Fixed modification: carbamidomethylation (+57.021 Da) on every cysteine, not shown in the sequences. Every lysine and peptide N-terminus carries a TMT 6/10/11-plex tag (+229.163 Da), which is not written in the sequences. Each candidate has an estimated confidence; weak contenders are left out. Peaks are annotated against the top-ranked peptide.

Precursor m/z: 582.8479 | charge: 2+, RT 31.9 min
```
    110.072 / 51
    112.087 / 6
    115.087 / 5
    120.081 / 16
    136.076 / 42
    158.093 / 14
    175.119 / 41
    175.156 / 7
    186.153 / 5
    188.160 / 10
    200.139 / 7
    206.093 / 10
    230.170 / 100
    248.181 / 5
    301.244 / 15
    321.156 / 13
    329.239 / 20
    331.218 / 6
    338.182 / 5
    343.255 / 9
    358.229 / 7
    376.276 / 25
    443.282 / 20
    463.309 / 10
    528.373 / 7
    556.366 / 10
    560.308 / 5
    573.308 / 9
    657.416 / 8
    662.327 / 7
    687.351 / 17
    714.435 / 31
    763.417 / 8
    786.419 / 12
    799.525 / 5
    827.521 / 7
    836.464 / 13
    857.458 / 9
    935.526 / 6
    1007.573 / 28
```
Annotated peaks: 175.12 (y1+ +R) | 338.18 (y2+ +Y) | 836.46 (y7+) | 329.24 (b1+ +V) | 443.28 (b2+ +N) | 556.37 (b3+ +I) | 657.42 (b4+ +T) | 714.44 (b5+ +G) | 827.52 (b6+ +I) | 158.09 (y1-NH3+) | 321.16 (y2-NH3+) | 301.24 (a1+) | 528.37 (a3+) | 799.53 (a6+) | 112.09 (immonium R-NH3) | 136.08 (immonium Y) | 230.17 (tag ion)
Leading candidate: VNITGIYR - very strong
Mods: only the fixed ones | Precursor error: -4.5 ppm | Share of listed intensity explained: 57% | Bonds covered: 7 of 7 | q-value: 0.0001 | Organism: Danio rerio | Stretches of unproven order: none

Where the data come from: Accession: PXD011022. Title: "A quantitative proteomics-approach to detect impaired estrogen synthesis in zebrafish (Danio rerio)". The sample under study is from Danio rerio. Sample conditions: material: testis; time: 21 days exposure. Proteins were cut into peptides with trypsin. Instrument | Q Exactive.